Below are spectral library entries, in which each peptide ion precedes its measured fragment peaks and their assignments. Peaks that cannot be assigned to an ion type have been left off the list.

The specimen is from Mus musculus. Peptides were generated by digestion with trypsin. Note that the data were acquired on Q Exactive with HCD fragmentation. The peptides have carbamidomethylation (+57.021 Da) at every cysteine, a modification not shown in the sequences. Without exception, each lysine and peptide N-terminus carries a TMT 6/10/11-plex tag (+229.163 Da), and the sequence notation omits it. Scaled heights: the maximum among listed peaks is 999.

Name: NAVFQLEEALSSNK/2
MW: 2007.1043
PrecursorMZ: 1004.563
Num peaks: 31
120.08 99 imm(F)
230.17 999 tag ion
276.13 57 internal FQ
316.22 130 a1
344.21 610 b1
376.28 258 y1
387.26 348 a2
415.25 913 b2
473.29 42 y2-17
486.32 219 a3
490.32 123 y2
514.32 697 b3
577.35 191 y3
633.39 62 a4
646.37 30 y4-18
661.39 277 b4
664.38 324 y4
777.47 95 y5
789.45 308 b5
848.50 147 y6
902.53 91 b6
977.55 108 y7
996.05 41 precursor-17(2+)
996.55 87 precursor-17(2+) M+1
1031.57 91 b7
1106.59 97 y8
1160.62 61 b8
1219.67 71 y9
1231.66 82 b9
1494.80 51 y11
1495.81 64 y11 M+1
P(correct): 99%